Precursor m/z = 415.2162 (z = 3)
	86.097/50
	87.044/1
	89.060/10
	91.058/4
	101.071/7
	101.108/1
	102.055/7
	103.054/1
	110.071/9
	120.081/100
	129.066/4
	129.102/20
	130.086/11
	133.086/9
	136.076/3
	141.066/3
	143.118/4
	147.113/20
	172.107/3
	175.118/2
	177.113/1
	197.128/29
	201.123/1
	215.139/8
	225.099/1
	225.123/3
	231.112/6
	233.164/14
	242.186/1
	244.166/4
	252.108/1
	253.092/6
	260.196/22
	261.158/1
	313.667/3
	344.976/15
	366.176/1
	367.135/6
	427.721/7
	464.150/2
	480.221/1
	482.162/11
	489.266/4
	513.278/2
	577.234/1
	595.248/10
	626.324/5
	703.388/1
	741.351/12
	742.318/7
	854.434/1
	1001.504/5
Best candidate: ELFLDHNDLK
How sure: 99%
Elemental formula: C56H86N14O18
Precursor error: +1.9 ppm
Intensity explained: 72%
Bond coverage: 7 of 9
Protein: Extracellular matrix protein 2 (ECM2, O94769)
Residues: 612-621
Taxon: Homo sapiens
Observed mass: 1242.627 Da
Residues the ladder does not order: E1-L2, N7-D8
Explained peaks: {"120.081": "imm F", "86.097": "imm L/I", "260.196": "y2", "147.113": "y1", "129.102": "y1-H2O", "233.164": "internal LF-CO", "741.351": "y6", "130.086": "y1-NH3", "482.162": "internal DHND", "110.071": "imm H", "215.139": "a2", "427.721": "y7^2+", "102.055": "a1", "367.135": "internal DHN", "253.092": "internal DH", "1001.504": "y8", "626.324": "y5", "489.266": "y4", "313.667": "y5^2+", "225.123": "b2-H2O", "242.186": "y2-H2O", "366.176": "internal LDH", "261.158": "internal LF", "480.221": "internal LDHN", "854.434": "y7", "225.099": "internal DH-CO", "252.108": "internal HN", "101.108": "imm K"}

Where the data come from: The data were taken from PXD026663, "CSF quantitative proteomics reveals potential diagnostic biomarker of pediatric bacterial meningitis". Species: Homo sapiens. Sample conditions: material: cerebrospinal fluid. Digest: trypsin. The measurements were made on Q Exactive. The software merged each recognised isotope cluster into one peak at charge 1.